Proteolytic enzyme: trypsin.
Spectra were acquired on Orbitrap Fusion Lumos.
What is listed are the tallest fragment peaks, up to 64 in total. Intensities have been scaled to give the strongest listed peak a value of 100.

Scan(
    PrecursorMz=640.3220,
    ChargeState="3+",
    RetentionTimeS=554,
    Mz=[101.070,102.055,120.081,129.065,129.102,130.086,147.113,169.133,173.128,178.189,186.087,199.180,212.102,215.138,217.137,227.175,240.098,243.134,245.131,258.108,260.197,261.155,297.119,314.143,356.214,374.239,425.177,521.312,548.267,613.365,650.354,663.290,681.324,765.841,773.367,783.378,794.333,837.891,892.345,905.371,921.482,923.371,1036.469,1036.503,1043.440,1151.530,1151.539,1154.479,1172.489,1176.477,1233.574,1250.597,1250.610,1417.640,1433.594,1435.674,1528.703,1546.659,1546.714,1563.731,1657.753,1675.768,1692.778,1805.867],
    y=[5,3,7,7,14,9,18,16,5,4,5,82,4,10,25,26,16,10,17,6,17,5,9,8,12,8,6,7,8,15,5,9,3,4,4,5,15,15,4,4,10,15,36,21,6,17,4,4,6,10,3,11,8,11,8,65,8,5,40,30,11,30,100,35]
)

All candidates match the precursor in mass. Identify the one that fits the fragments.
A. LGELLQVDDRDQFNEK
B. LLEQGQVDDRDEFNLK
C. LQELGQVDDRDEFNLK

Answer: B
A count of matched b and y ions gives 2 for A, 17 for B and 13 for C.

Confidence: very strong
Labelled peaks: 147.113 (y1+ +K), 260.197 (y2+ +L), 374.239 (y3+ +N), 521.312 (y4+ +F), 261.155 (y4++), 650.354 (y5+ +E), 921.482 (y7+ +RD), 1036.503 (y8+ +D), 1151.530 (y9+ +D), 1250.597 (y10+ +V), 1435.674 (y12+ +GQ), 1563.731 (y13+ +Q), 1692.778 (y14+ +E), 1805.867 (y15+ +L), 227.175 (b2+ +LL), 356.214 (b3+ +E), 773.367 (b13++), 129.102 (y1-H2O+), 130.086 (y1-NH3+), 1233.574 (y10-NH3+), 681.324 (y11-NH3++), 1546.714 (y13-NH3+), 1675.768 (y14-NH3+), 837.891 (y14-H2O++), 1528.703 (b13-NH3+), 199.180 (a2+), 186.087 (internal QG), 215.138 (internal LE-CO), 240.098 (internal EQ-H2O), 243.134 (internal LE), 258.108 (internal EQ), 314.143 (internal QGQ), 101.070 (immonium Q), 102.055 (immonium E), 120.081 (immonium F)